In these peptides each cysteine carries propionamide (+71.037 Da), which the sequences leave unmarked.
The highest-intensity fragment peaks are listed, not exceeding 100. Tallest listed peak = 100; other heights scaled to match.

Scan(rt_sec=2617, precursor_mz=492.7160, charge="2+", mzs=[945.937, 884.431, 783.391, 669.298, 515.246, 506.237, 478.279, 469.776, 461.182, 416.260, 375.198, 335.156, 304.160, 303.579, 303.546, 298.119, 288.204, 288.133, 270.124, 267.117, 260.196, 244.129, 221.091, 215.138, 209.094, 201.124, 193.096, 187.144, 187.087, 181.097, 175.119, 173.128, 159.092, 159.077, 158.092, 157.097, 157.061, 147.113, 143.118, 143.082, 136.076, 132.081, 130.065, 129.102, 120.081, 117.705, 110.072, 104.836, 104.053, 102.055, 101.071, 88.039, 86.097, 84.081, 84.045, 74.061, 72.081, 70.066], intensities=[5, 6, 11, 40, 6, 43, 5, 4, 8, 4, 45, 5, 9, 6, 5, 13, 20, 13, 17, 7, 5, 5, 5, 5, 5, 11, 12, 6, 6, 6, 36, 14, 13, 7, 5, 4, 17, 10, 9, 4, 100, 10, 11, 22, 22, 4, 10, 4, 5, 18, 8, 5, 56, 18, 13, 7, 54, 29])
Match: EWYMAER
Estimated confidence: secure
Mods: none
Molecular formula: C44H61N11O13S
Calculated monoisotopic mass: 983.4171 Da
Matched intensity: 43%
Neutral mass: 983.417 Da
Order taken from the database: E1-W2
Interpreted peaks: E-18 immonium = 84.045 | a1 = 102.055 | M immonium = 104.053 | Y immonium = 136.076 | y1-17 = 158.092 | W immonium = 159.092 | y1 = 175.119 | a2 = 288.133 | b2-18 = 298.119 | y2 = 304.160 | y5(2+) = 335.156 | y3 = 375.198 | b3-18 = 461.182 | y4 = 506.237 | y5 = 669.298

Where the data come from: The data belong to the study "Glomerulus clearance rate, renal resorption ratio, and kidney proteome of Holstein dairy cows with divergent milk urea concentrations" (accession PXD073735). The sample analysed here came from Bos taurus. Sample conditions: strain: German Holstein; material: kidney cortex and medulla; medium: total mixed ration, 15% crude protein. enzyme=trypsin. For these measurements the instrument was Q Exactive HF.